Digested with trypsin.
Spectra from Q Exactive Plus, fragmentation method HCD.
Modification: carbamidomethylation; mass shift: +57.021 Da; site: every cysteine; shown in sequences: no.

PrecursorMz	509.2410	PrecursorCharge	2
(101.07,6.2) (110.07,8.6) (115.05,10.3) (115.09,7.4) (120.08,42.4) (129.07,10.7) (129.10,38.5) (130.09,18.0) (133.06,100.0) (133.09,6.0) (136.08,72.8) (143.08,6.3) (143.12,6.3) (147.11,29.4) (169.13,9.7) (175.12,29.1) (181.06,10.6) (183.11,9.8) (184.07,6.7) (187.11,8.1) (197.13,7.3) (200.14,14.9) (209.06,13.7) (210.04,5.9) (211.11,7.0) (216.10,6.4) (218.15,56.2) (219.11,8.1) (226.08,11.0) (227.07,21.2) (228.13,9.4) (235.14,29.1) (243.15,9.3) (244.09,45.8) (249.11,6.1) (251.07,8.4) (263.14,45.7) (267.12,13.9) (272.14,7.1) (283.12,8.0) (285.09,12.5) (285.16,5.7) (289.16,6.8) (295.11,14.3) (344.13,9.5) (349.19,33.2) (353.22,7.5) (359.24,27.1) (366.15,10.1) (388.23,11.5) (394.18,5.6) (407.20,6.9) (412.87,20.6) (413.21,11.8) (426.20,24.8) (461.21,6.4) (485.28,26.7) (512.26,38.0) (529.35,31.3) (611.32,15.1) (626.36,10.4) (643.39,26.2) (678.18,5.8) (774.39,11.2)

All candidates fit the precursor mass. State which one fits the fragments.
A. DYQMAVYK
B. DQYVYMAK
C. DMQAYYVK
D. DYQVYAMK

B.

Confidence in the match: 0.99
Interpreted peaks: Q immonium 101.07 | y(1)-H2O 129.10 | y(1)-NH3 130.09 | Y immonium 136.08 | y(1) 147.11 | y(2)-H2O 200.14 | a(2) 216.10 | y(2) 218.15 | b(2)-H2O 226.08 | b(2)-NH3 227.07 | b(2) 244.09 | y(3) 349.19 | int(YMA) 366.15 | int(VYM) 394.18 | int(YVY) 426.20 | y(4) 512.26 | y(5) 611.32 | y(6) 774.39